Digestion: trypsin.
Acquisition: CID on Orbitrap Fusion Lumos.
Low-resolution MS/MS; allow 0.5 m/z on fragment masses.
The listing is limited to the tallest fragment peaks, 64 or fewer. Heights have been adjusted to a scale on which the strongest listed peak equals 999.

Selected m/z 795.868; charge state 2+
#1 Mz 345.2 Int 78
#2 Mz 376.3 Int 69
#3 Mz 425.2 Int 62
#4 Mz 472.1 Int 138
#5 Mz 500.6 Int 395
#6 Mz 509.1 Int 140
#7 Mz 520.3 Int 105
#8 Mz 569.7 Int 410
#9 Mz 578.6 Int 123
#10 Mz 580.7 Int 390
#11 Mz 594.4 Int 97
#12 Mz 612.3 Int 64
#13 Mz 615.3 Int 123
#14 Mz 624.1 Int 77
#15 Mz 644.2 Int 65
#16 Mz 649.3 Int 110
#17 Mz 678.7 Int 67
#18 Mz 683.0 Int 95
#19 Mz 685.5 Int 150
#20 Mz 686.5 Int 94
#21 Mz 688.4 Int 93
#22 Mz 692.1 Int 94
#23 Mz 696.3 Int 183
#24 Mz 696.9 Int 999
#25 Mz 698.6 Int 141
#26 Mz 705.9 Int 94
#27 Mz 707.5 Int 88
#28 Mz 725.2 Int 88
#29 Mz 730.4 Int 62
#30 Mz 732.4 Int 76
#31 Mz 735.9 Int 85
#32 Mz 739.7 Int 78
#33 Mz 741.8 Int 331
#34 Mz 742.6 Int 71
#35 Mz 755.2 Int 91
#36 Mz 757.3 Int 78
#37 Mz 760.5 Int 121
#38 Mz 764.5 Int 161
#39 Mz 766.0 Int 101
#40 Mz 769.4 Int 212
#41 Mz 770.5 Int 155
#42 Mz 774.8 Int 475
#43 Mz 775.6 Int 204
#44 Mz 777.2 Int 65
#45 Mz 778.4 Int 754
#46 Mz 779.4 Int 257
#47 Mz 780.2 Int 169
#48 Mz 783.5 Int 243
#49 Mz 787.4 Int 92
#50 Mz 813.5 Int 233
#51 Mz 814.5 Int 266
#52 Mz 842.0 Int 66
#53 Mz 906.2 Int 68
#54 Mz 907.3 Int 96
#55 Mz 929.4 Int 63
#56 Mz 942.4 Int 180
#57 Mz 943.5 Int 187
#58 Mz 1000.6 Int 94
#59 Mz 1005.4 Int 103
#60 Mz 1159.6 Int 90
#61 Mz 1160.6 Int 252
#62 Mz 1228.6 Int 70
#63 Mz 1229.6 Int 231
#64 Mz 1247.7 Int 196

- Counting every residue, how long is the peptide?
  Peptide length = 11 residues.

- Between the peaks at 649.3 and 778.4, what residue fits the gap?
  The residue matching the gap of 129.1 is glutamate (E), residue mass 129.0.

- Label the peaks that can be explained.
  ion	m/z
y6	778.4
y6 isotope	779.4
b5	813.5
b9-NH3	1229.6
b6	942.4
b4	685.5
y5	649.3
b8	1159.6
y2	345.2
b9-H2O	1228.6
y7	906.2

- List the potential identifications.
  [TMT6plex]-VDQLQEGC[Carbamidomethyl]SYY
Match probability: 99%

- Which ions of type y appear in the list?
  y2, y5, y6 and y7.